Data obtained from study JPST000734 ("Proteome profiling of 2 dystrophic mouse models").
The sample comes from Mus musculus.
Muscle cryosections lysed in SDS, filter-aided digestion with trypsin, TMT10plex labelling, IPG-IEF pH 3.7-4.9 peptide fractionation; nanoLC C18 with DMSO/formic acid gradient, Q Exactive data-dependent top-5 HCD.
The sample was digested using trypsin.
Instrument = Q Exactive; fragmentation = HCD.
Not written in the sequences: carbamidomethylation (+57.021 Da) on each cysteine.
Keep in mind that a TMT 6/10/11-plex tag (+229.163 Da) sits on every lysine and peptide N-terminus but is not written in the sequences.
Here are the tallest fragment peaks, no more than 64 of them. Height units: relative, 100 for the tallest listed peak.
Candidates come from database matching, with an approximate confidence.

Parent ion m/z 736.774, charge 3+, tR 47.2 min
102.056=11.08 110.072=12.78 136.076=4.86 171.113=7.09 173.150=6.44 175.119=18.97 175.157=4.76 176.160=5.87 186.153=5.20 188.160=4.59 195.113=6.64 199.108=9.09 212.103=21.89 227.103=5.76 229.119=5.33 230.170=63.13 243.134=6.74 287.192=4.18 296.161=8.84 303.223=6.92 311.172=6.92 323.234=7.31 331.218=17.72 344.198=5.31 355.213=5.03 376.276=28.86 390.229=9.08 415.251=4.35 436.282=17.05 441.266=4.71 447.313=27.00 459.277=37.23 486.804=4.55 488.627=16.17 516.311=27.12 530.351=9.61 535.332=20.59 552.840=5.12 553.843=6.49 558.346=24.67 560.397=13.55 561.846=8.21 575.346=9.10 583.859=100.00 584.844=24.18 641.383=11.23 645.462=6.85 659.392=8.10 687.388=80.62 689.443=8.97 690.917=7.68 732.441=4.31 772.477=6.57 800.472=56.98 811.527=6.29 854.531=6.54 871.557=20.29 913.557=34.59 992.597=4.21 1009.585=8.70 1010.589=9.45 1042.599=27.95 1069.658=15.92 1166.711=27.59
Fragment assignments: 175.12 -> y1, 645.46 -> y3, 323.23 -> y3++, 871.56 -> y5, 436.28 -> y5++, 486.80 -> y6++, 1069.66 -> y7, 535.33 -> y7++, 1166.71 -> y8, 583.86 -> y8++, 331.22 -> b1, 459.28 -> b2, 558.35 -> b3, 687.39 -> b4, 800.47 -> b5, 913.56 -> b6, 1042.60 -> b7, 854.53 -> y5-NH3, 575.35 -> y8-NH3++, 441.27 -> b2-H2O, 303.22 -> a1, 530.35 -> a3, 659.39 -> a4, 772.48 -> a5, 171.11 -> int PT-CO, 195.11 -> int PP, 199.11 -> int PT, 227.10 -> int EP, 229.12 -> int VE, 243.13 -> int EL, 296.16 -> int PPT, 102.06 -> imm. E, 230.17 -> intact tag
Top candidate: TQVELLEPPTPELKR (high, 99%)
PTMs: only the fixed ones; Explained intensity: 69%; Species: Mus musculus